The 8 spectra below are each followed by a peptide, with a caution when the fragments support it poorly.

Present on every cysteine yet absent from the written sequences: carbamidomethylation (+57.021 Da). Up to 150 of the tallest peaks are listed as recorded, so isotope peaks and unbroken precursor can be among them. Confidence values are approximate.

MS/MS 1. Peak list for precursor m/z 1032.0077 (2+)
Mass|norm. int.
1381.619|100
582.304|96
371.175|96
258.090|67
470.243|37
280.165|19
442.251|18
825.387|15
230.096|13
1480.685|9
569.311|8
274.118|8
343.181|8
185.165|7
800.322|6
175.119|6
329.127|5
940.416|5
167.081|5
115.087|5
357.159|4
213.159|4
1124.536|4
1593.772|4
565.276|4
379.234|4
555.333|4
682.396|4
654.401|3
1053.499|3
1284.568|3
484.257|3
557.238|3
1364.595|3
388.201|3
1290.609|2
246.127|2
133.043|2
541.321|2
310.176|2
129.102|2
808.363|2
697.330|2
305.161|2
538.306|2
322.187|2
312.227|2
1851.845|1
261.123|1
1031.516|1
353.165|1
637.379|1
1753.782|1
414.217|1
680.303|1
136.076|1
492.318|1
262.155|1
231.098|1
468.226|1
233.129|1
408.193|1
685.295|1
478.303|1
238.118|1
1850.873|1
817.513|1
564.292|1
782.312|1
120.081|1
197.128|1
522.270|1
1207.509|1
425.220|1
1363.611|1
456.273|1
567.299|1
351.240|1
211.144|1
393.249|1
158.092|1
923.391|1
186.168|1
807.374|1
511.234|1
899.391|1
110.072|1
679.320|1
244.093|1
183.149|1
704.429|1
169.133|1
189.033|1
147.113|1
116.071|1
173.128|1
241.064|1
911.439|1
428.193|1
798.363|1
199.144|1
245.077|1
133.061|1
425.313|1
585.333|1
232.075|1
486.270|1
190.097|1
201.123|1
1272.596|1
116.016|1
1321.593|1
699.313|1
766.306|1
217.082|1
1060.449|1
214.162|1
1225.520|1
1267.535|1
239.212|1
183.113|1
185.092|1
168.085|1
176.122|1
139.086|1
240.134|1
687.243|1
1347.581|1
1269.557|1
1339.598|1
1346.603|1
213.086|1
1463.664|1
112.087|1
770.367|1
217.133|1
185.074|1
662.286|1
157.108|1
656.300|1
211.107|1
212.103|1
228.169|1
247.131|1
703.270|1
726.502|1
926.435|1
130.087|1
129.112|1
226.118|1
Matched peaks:
m/z 175.12: y1
m/z 322.19: y2
m/z 582.30: y4
m/z 697.33: y5
m/z 825.39: y6
m/z 940.42: y7
m/z 1053.50: y8
m/z 1124.54: y9
m/z 1284.57: y10
m/z 1381.62: y11
m/z 1480.69: y12
m/z 1593.77: y13
m/z 213.16: b2
m/z 470.24: b4
m/z 682.40: b6
m/z 157.11: y1-H2O
m/z 158.09: y1-NH3
m/z 305.16: y2-NH3
m/z 468.23: y3-NH3
m/z 564.29: y4-H2O
m/z 565.28: y4-NH3
m/z 679.32: y5-H2O
m/z 680.30: y5-NH3
m/z 807.37: y6-H2O
m/z 808.36: y6-NH3
m/z 923.39: y7-NH3
m/z 1267.54: y10-NH3
m/z 1363.61: y11-H2O
m/z 1364.60: y11-NH3
m/z 1463.66: y12-NH3
m/z 185.17: a2
m/z 442.25: a4
m/z 654.40: a6
m/z 169.13: int VP-CO
m/z 183.15: int LP-CO
m/z 185.09: int DP-CO
m/z 197.13: int VP
m/z 211.14: int LP
m/z 213.09: int DP
m/z 230.10: int PC-CO
m/z 232.08: int CA
m/z 233.13: int PY-CO
m/z 244.09: int DQ
m/z 258.09: int PC
m/z 261.12: int PY
m/z 329.13: int PCA
m/z 357.16: int VPC
m/z 371.18: int LPC
m/z 408.19: int PYF
m/z 428.19: int VPCA
m/z 484.26: int LPCL
m/z 557.24: int PCAID
m/z 567.30: int PCLVP
m/z 685.30: int PCAIDQ
m/z 112.09: immonium R-NH3
m/z 120.08: immonium F
m/z 129.11: immonium R
m/z 133.04: immonium C(cam)
m/z 136.08: immonium Y
m/z 176.12: y1 isotope
m/z 186.17: a2 isotope
m/z 214.16: b2 isotope
m/z 231.10: int PC-CO isotope
Match: VLPCLVPCAIDQDPYFR - 99%
Residues whose order the peaks leave open: V1-L2, P3-C4, P14-Y15

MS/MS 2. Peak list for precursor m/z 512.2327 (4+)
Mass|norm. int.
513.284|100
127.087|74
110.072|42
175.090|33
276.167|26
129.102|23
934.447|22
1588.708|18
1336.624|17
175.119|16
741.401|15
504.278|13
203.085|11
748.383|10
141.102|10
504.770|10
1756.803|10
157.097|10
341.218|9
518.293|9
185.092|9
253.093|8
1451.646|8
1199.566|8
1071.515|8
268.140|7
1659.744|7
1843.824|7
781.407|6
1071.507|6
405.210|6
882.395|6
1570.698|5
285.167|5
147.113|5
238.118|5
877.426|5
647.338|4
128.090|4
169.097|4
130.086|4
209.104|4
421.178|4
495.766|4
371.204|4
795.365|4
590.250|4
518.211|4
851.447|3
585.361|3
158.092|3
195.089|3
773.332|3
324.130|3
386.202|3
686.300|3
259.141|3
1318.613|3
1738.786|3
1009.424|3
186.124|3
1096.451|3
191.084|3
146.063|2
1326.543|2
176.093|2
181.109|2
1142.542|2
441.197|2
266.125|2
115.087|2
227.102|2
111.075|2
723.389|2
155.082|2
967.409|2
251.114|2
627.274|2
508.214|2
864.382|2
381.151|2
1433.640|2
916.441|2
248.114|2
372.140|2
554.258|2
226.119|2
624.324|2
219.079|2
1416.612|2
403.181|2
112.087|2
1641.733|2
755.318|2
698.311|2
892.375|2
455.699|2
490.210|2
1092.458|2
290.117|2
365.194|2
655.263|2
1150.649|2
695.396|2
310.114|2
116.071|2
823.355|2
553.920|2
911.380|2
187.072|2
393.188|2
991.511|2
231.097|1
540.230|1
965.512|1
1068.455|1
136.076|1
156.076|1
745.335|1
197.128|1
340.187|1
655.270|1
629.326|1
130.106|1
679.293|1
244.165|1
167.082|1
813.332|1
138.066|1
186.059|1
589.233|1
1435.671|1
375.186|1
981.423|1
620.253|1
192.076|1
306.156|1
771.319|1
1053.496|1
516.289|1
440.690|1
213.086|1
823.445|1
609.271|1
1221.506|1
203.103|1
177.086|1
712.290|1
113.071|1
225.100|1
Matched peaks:
m/z 175.12: y1
m/z 1096.45: y9
m/z 186.12: b2
m/z 679.29: b6
m/z 627.27: b12^2
m/z 1416.61: b13
m/z 1641.73: b15
m/z 1756.80: b16
m/z 158.09: y1-NH3
m/z 169.10: b2-NH3
m/z 540.23: b10-H2O^2
m/z 590.25: b11-NH3^2
m/z 1738.79: b16-H2O
m/z 112.09: immonium R-NH3
m/z 136.08: immonium Y
Match: GKMM[Oxidation]QSGTLM[Oxidation]VGYQPDDR - 25% or GKM[Oxidation]MQSGTLM[Oxidation]VGYQPDDR - 15% or GNHILHSEGATFTCVDCK - 5% or GKM[Oxidation]M[Oxidation]QSGTLMVGYQPDDR - 5% or something unlisted - 50%

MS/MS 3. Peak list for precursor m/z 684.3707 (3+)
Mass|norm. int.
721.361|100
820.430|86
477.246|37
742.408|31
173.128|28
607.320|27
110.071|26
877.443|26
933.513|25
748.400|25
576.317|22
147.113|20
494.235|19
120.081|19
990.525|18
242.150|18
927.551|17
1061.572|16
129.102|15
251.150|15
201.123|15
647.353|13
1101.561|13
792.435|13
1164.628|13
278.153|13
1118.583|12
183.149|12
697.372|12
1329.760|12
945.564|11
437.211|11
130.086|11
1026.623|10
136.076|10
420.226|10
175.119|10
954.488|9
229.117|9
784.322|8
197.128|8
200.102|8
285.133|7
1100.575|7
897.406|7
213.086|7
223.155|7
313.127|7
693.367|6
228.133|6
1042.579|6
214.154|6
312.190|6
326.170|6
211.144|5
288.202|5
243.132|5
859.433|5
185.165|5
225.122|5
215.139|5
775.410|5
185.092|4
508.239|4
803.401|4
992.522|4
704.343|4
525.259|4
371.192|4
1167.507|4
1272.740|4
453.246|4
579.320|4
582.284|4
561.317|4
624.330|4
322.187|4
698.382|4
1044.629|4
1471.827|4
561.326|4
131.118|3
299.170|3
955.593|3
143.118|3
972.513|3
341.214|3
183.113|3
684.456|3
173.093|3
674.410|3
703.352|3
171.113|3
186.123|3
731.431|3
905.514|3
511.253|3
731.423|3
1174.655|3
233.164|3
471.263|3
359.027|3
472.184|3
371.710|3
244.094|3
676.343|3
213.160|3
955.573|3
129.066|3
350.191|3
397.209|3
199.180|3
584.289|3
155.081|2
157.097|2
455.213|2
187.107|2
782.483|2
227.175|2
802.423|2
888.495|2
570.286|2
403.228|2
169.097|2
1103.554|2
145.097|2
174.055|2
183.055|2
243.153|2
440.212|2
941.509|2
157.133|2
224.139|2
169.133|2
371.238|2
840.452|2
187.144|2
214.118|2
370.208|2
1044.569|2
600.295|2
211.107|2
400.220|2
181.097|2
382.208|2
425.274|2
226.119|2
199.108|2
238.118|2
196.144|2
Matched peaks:
m/z 147.11: y1
m/z 278.15: y2
m/z 420.23: y4
m/z 477.25: y5
m/z 576.32: y6
m/z 647.35: y7
m/z 748.40: y8
m/z 877.44: y9
m/z 990.53: y10
m/z 1118.58: y11
m/z 251.15: b2
m/z 322.19: b3
m/z 437.21: b4
m/z 494.24: b5
m/z 607.32: b6
m/z 721.36: b7
m/z 820.43: b8
m/z 933.51: b9
m/z 1061.57: b10
m/z 1174.66: b11
m/z 129.10: y1-H2O
m/z 130.09: y1-NH3
m/z 859.43: y9-H2O
m/z 972.51: y10-H2O
m/z 1100.58: y11-H2O
m/z 1101.56: y11-NH3
m/z 703.35: b7-H2O
m/z 802.42: b8-H2O
m/z 803.40: b8-NH3
m/z 579.32: b11-NH3^2
m/z 223.16: a2
m/z 693.37: a7
m/z 792.44: a8
m/z 905.51: a9
m/z 129.07: int GA
m/z 143.12: int GL-CO
m/z 145.10: int TA-CO
m/z 155.08: int TA-H2O
m/z 157.10: int VG
m/z 171.11: int GL
m/z 173.09: int TA
m/z 185.17: int VI-CO
m/z 186.12: int NV-CO
m/z 200.10: int GAA
m/z 213.16: int VI
m/z 214.12: int NV
m/z 214.15: int IQ-CO
m/z 215.14: int LE-CO
m/z 225.12: int LE-H2O
m/z 228.13: int LN
m/z 242.15: int IQ
m/z 243.13: int LE
m/z 244.09: int ADG
m/z 299.17: int AVGA
m/z 371.19: int QLE
m/z 110.07: immonium H
m/z 243.15: int IQ isotope
Match: HLADGLNVIQLETAVGAAMK - 99%
Residues whose order the peaks leave open: H1-L2

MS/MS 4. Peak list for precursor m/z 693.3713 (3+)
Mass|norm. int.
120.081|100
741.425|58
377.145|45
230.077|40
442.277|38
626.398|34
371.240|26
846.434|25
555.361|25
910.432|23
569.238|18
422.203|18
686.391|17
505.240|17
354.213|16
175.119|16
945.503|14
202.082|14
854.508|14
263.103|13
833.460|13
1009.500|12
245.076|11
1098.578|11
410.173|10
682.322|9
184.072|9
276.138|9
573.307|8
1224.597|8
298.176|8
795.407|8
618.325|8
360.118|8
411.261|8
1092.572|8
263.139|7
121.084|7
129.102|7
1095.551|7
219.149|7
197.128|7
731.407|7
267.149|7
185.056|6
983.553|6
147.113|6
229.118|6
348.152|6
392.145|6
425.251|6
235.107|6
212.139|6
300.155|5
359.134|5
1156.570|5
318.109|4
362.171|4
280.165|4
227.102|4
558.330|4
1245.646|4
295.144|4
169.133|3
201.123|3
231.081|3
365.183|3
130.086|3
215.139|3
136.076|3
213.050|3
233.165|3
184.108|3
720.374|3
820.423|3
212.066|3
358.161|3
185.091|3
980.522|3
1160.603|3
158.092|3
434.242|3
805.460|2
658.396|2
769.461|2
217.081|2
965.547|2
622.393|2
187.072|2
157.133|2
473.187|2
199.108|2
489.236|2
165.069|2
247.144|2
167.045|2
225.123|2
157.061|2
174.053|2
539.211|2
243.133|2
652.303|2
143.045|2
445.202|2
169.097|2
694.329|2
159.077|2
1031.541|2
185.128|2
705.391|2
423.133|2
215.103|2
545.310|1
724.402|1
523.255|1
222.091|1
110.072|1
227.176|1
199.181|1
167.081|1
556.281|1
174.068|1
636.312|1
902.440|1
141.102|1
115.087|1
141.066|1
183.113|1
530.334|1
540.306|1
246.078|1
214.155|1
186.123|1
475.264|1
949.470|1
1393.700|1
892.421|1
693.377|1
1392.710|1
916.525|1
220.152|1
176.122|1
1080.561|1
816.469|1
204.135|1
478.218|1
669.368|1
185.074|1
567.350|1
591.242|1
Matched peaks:
m/z 175.12: y1
m/z 371.24: y3
m/z 186.12: y3^2
m/z 442.28: y4
m/z 555.36: y5
m/z 626.40: y6
m/z 741.43: y7
m/z 854.51: y8
m/z 983.55: y9
m/z 1098.58: y10
m/z 1245.65: y11
m/z 1392.71: y12
m/z 276.14: b2
m/z 573.31: b5
m/z 686.39: b6
m/z 833.46: b7
m/z 980.52: b8
m/z 1095.55: b9
m/z 1224.60: b10
m/z 158.09: y1-NH3
m/z 354.21: y3-NH3
m/z 425.25: y4-NH3
m/z 724.40: y7-NH3
m/z 965.55: y9-H2O
m/z 1080.56: y10-H2O
m/z 212.14: b2-CH4SO
m/z 556.28: b5-NH3
m/z 622.39: b6-CH4SO
m/z 669.37: b6-NH3
m/z 769.46: b7-CH4SO
m/z 916.53: b8-CH4SO
m/z 1160.60: b10-CH4SO
m/z 545.31: a5
m/z 658.40: a6
m/z 805.46: a7
m/z 141.10: int AP-CO
m/z 157.13: int AL-CO
m/z 159.08: int DA-CO
m/z 167.08: int PS-H2O
m/z 169.10: int AP
m/z 169.13: int PV-CO
m/z 183.11: int SI-H2O
m/z 185.09: int PS
m/z 185.13: int AL
m/z 187.07: int DA
m/z 197.13: int PV
m/z 199.18: int II-CO
m/z 201.12: int SI
m/z 215.14: int EI-CO
m/z 217.08: int DE-CO
m/z 225.12: int EI-H2O
m/z 227.18: int II
m/z 229.12: int ID
m/z 235.11: int FD-CO
m/z 243.13: int EI
m/z 245.08: int DE
m/z 263.10: int FD
m/z 267.15: int FF-CO
m/z 280.17: int PSI-H2O
m/z 295.14: int FF
m/z 298.18: int PSI
m/z 300.16: int IDA
m/z 358.16: int DEI
m/z 392.15: int FDE
m/z 410.17: int FFD
m/z 411.26: int PSII
m/z 473.19: int DEID
m/z 523.26: int IFFD
m/z 539.21: int FFDE
m/z 558.33: int PSIIF
m/z 120.08: immonium F
m/z 121.08: immonium F isotope
m/z 176.12: y1 isotope
m/z 246.08: int DE isotope
Match: M[Oxidation]KPSIIFFDEIDALAPVR - 99%
Residues whose order the peaks leave open: M1-K2, P3-I5, P16-V17

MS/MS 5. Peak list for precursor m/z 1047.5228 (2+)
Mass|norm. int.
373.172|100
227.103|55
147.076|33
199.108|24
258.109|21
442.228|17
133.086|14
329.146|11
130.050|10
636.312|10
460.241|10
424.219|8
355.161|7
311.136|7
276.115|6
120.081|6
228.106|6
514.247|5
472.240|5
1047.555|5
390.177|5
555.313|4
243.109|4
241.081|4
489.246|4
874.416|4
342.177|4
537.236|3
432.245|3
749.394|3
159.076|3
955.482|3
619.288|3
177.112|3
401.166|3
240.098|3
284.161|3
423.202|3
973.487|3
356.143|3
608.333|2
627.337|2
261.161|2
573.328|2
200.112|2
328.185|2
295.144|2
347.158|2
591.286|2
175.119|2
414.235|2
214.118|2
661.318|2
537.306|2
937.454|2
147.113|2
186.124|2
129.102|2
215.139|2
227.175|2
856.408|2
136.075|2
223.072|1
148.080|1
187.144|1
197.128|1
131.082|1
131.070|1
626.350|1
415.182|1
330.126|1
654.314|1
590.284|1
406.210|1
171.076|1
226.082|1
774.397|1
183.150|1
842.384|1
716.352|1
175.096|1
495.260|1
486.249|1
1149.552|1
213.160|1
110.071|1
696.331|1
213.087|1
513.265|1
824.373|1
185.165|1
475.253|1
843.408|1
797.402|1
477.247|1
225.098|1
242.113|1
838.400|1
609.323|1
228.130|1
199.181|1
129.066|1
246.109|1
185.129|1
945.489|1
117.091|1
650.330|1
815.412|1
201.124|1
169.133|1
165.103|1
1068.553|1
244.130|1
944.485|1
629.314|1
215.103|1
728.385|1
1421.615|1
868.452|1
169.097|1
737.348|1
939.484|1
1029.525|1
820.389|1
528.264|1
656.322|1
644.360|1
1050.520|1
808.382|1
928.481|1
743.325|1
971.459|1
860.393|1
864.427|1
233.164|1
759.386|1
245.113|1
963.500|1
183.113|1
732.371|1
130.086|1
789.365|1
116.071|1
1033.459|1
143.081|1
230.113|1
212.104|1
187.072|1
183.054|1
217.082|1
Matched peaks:
m/z 147.08: y1
m/z 373.17: y3
m/z 472.24: y4
m/z 159.08: b2
m/z 246.11: b3
m/z 347.16: b4
m/z 460.24: b5
m/z 573.33: b6
m/z 644.36: b7
m/z 759.39: b8
m/z 874.42: b9
m/z 973.49: b10
m/z 129.07: y1-H2O
m/z 130.05: y1-NH3
m/z 258.11: y2-H2O
m/z 355.16: y3-H2O
m/z 356.14: y3-NH3
m/z 696.33: y6-H2O
m/z 843.41: y7-H2O
m/z 329.15: b4-H2O
m/z 442.23: b5-H2O
m/z 555.31: b6-H2O
m/z 626.35: b7-H2O
m/z 856.41: b9-H2O
m/z 955.48: b10-H2O
m/z 1068.55: b11-H2O
m/z 131.08: a2
m/z 432.25: a5
m/z 945.49: a10
m/z 169.13: int VP-CO
m/z 185.13: int IA
m/z 185.17: int VI-CO
m/z 186.12: int NV-CO
m/z 187.07: int AD
m/z 187.14: int TI-CO
m/z 197.13: int VP
m/z 199.11: int PE-CO
m/z 199.18: int II-CO
m/z 213.16: int VI
m/z 214.12: int NV
m/z 215.10: int DV
m/z 215.14: int TI
m/z 227.10: int PE
m/z 227.18: int II
m/z 233.16: int IF-CO
m/z 243.11: int QN
m/z 261.16: int IF
m/z 295.14: int FF
m/z 328.19: int DVI
m/z 342.18: int QNV
m/z 390.18: int FQN
m/z 401.17: int ADDV
m/z 415.18: int IADD
m/z 423.20: int FFQ
m/z 475.25: int DVIF
m/z 489.25: int FQNV
m/z 120.08: immonium F
m/z 148.08: y1 isotope
m/z 200.11: int PE-CO isotope
m/z 228.11: int PE isotope
Match: SASTIIADDVIFFQNVPEQ - 99%
Residues whose order the peaks leave open: S1-A2, I11-N15, P17-E18

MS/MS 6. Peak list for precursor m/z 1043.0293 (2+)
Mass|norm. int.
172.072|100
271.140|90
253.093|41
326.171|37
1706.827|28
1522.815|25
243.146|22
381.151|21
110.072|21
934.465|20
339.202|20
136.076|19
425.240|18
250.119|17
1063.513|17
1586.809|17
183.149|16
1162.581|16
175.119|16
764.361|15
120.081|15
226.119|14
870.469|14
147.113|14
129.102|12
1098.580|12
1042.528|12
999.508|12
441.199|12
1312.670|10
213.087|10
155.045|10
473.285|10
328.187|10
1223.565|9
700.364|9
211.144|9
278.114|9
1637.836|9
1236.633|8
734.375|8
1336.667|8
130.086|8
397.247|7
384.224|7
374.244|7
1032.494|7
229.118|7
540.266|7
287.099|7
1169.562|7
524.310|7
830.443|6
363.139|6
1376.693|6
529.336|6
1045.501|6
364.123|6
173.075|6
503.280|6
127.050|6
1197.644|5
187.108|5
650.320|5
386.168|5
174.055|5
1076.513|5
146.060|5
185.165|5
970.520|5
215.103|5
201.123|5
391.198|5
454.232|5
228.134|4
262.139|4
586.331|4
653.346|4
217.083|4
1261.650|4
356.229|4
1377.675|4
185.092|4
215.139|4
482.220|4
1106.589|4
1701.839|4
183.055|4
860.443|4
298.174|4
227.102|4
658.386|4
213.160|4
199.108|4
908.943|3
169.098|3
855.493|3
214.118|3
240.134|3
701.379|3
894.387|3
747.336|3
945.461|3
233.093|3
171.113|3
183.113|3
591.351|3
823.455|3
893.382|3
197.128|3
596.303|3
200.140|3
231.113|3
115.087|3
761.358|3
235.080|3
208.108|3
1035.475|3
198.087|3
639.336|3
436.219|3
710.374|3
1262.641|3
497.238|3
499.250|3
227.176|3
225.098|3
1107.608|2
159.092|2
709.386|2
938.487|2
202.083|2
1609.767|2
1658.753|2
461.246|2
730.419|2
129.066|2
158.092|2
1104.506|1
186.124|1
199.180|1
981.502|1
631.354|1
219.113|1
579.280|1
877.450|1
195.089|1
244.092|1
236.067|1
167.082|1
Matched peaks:
m/z 147.11: y1
m/z 374.24: y3
m/z 503.28: y4
m/z 650.32: y5
m/z 764.36: y6
m/z 877.45: y7
m/z 934.47: y8
m/z 1063.51: y9
m/z 1162.58: y10
m/z 1261.65: y11
m/z 1586.81: y14
m/z 1701.84: y15
m/z 172.07: b2
m/z 271.14: b3
m/z 384.22: b4
m/z 499.25: b5
m/z 596.30: b6
m/z 709.39: b7
m/z 129.10: y1-H2O
m/z 130.09: y1-NH3
m/z 356.23: y3-H2O
m/z 700.36: y6-CH4SO
m/z 747.34: y6-NH3
m/z 870.47: y8-CH4SO
m/z 999.51: y9-CH4SO
m/z 1045.50: y9-H2O
m/z 1098.58: y10-CH4SO
m/z 1197.64: y11-CH4SO
m/z 1312.67: y12-CH4SO
m/z 1522.82: y14-CH4SO
m/z 1637.84: y15-CH4SO
m/z 155.05: b2-NH3
m/z 482.22: b5-NH3
m/z 579.28: b6-NH3
m/z 243.15: a3
m/z 326.17: int IDP
m/z 328.19: int VID
m/z 425.24: int VIDP
m/z 441.20: int DPID
m/z 524.31: int PIDVV
m/z 173.08: b2 isotope
Match: GNVIDPIDVVEGINM[Oxidation]ENLK - 99%
Residues whose order the peaks leave open: G1-N2, N17-L18

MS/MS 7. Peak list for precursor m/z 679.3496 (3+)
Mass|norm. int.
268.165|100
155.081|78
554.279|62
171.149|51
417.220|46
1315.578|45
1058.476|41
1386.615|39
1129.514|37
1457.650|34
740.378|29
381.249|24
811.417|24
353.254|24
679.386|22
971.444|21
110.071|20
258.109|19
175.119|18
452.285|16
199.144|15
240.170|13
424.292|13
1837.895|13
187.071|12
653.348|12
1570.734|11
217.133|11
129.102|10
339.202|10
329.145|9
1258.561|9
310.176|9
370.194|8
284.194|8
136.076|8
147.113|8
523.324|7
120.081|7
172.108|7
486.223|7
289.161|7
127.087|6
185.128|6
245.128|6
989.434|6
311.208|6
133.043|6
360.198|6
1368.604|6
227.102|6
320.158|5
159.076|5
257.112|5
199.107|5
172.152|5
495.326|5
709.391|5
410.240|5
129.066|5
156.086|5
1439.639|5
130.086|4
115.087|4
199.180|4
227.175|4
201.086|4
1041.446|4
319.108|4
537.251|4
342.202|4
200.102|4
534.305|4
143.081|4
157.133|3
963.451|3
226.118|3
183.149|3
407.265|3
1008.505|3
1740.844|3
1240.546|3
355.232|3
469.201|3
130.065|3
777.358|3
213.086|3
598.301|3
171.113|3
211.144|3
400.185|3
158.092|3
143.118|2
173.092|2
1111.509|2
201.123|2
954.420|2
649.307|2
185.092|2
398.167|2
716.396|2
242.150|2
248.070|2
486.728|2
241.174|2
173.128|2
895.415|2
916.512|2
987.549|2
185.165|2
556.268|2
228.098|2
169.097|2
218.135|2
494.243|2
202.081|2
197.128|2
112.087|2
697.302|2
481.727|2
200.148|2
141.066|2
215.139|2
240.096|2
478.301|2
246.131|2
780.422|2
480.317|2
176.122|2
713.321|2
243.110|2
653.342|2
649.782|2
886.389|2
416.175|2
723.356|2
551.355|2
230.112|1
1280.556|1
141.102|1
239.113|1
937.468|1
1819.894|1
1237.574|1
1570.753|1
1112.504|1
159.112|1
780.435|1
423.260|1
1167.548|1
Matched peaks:
m/z 175.12: y1
m/z 289.16: y2
m/z 360.20: y3
m/z 417.22: y4
m/z 554.28: y5
m/z 653.35: y6
m/z 740.38: y7
m/z 811.42: y8
m/z 971.44: y9
m/z 486.22: y9^2
m/z 1058.48: y10
m/z 1129.51: y11
m/z 1258.56: y12
m/z 1315.58: y13
m/z 1386.62: y14
m/z 1457.65: y15
m/z 1570.73: y16
m/z 1740.84: y18
m/z 1837.90: y19
m/z 199.14: b2
m/z 158.09: y1-NH3
m/z 537.25: y5-NH3
m/z 723.36: y7-NH3
m/z 954.42: y9-NH3
m/z 1041.45: y10-NH3
m/z 1111.51: y11-H2O
m/z 1240.55: y12-H2O
m/z 649.78: y13-NH3^2
m/z 1368.60: y14-H2O
m/z 1439.64: y15-H2O
m/z 777.36: y16-NH3^2
m/z 1819.89: y19-H2O
m/z 171.15: a2
m/z 115.09: int AA-CO
m/z 127.09: int PG-CO
m/z 129.07: int AG
m/z 141.07: int AS-H2O
m/z 143.08: int AA
m/z 143.12: int GL-CO
m/z 155.08: int PG
m/z 157.13: int LA-CO
m/z 159.08: int AS
m/z 171.11: int GL
m/z 173.09: int EA-CO
m/z 185.13: int LA
m/z 187.07: int GE
m/z 197.13: int VP
m/z 199.18: int LL-CO
m/z 200.10: int AAG
m/z 201.09: int EA
m/z 227.18: int LL
m/z 240.10: int AGE-H2O
m/z 243.11: int GAN
m/z 248.07: int SC
m/z 258.11: int AGE
m/z 268.17: int PGL
m/z 319.11: int ASC
m/z 329.15: int AAGE
m/z 355.23: int GLLA
m/z 381.25: int PGLL
m/z 452.29: int PGLLA
m/z 523.32: int PGLLAA
m/z 110.07: immonium H
m/z 112.09: immonium R-NH3
m/z 133.04: immonium C(cam)
m/z 156.09: int PG isotope
m/z 172.15: a2 isotope
m/z 176.12: y1 isotope
m/z 200.15: b2 isotope
m/z 486.73: y9^2 isotope
m/z 1112.50: y11-H2O isotope
Match: VVPGLLAAGEASCASVHGANR - 99%
Residues whose order the peaks leave open: G4-L5

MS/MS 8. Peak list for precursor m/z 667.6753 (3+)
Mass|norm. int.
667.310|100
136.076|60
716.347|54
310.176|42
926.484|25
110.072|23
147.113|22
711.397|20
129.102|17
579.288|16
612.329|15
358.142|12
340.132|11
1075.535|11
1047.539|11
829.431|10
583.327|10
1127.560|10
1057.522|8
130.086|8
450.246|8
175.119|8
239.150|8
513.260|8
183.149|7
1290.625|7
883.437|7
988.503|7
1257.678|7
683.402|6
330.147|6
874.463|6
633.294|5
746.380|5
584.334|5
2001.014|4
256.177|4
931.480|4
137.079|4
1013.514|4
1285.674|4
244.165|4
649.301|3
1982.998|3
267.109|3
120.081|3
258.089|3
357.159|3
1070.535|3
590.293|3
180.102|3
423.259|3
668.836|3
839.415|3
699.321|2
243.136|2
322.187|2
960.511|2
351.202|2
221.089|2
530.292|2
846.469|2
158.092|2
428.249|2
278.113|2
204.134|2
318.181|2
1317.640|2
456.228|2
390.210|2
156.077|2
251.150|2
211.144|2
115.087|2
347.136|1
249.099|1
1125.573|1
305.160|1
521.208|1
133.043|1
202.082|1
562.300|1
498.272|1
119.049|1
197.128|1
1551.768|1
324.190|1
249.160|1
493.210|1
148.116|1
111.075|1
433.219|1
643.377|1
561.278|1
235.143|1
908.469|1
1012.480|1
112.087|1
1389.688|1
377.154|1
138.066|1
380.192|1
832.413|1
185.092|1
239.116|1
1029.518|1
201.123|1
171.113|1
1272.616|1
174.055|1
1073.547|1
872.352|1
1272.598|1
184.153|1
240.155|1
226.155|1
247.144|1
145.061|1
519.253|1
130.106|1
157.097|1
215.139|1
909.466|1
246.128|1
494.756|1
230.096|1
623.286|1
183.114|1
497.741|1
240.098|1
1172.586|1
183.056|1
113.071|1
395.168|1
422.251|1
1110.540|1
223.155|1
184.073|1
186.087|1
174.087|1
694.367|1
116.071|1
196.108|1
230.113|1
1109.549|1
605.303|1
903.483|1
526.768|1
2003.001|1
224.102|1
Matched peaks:
m/z 175.12: y1
m/z 322.19: y2
m/z 450.25: y3
m/z 579.29: y4
m/z 716.35: y5
m/z 829.43: y6
m/z 926.48: y7
m/z 1013.51: y8
m/z 1070.54: y9
m/z 1127.56: y10
m/z 1290.63: y11
m/z 1389.69: y12
m/z 256.18: b2
m/z 513.26: b4
m/z 612.33: b5
m/z 711.40: b6
m/z 874.46: b7
m/z 931.48: b8
m/z 988.50: b9
m/z 494.76: b9^2
m/z 1075.54: b10
m/z 1172.59: b11
m/z 1285.67: b12
m/z 1551.77: b14
m/z 158.09: y1-NH3
m/z 305.16: y2-NH3
m/z 433.22: y3-NH3
m/z 561.28: y4-H2O
m/z 699.32: y5-NH3
m/z 908.47: y7-H2O
m/z 526.77: y9-H2O^2
m/z 1109.55: y10-H2O
m/z 1110.54: y10-NH3
m/z 1272.62: y11-H2O
m/z 239.15: b2-NH3
m/z 120.08: b2-NH3^2
m/z 694.37: b6-NH3
m/z 1057.52: b10-H2O
m/z 584.33: a5
m/z 683.40: a6
m/z 846.47: a7
m/z 903.48: a8
m/z 960.51: a9
m/z 1047.54: a10
m/z 1257.68: a12
m/z 2001.01: prec
m/z 145.06: int GS
m/z 157.10: int SP-CO
m/z 183.15: int PI-CO
m/z 184.07: int GGS-H2O
m/z 185.09: int SP
m/z 202.08: int GGS
m/z 211.14: int PI
m/z 223.16: int IH-CO
m/z 230.10: int PC-CO
m/z 239.12: int HE-CO
m/z 249.10: int HE-H2O
m/z 251.15: int IH
m/z 258.09: int PC
m/z 267.11: int HE
m/z 278.11: int YGG
m/z 357.16: int PCV
m/z 377.15: int HEQ-H2O
m/z 380.19: int IHE
m/z 395.17: int HEQ
m/z 456.23: int PCVV
m/z 605.30: int PIHEQ
m/z 110.07: immonium H
m/z 112.09: immonium R-NH3
m/z 133.04: immonium C(cam)
m/z 136.08: immonium Y
m/z 111.08: immonium H isotope
m/z 137.08: immonium Y isotope
m/z 184.15: int PI-CO isotope
m/z 240.16: b2-NH3 isotope
m/z 909.47: y7-H2O isotope
Match: VRPCVVYGGSPIHEQFR - 99%
Residues whose order the peaks leave open: V1-R2, P3-C4

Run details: The study's record names Spodoptera frugiperda and Trichoplusia ni. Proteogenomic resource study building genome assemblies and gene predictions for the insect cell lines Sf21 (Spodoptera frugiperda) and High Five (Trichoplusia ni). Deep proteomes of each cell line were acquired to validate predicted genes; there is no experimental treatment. The proteins underwent trypsin digestion. Where isotope peaks gave a fragment's charge, it was converted to its singly charged m/z.